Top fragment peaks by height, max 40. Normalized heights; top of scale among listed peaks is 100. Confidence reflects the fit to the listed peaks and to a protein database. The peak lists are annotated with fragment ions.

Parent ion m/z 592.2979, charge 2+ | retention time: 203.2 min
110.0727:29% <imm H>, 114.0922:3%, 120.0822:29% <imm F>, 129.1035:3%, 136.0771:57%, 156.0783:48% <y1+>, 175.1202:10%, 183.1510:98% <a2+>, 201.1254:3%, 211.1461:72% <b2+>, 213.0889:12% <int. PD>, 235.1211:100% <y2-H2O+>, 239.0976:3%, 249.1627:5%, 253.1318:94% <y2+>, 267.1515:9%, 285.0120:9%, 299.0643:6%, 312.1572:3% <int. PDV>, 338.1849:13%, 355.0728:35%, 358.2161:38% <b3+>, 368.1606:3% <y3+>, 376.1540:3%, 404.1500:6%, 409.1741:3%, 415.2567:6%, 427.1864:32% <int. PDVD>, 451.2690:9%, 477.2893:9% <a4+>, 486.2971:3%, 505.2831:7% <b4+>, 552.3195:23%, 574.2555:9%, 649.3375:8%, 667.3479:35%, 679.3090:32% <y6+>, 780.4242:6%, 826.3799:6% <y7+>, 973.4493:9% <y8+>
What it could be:
  PIFFPDVDPH [99%]
Mods: none
Chemical formula: C58H78N12O15
Theoretical neutral mass: 1182.5710 Da
Precursor mass error: +8.7 ppm
Explained intensity: 70%
Cleavages seen: 6 of 9
From protein: Carnosine N-methyltransferase (CARNMT1, Q8N4J0)
Location: 272-281
Taxon: Homo sapiens
Residues the ladder does not order: P1-I2, P5-V7

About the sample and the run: Sampled organism(s): Homo sapiens. Experimental condition: material: cell line. The spectra were recorded with HCD fragmentation.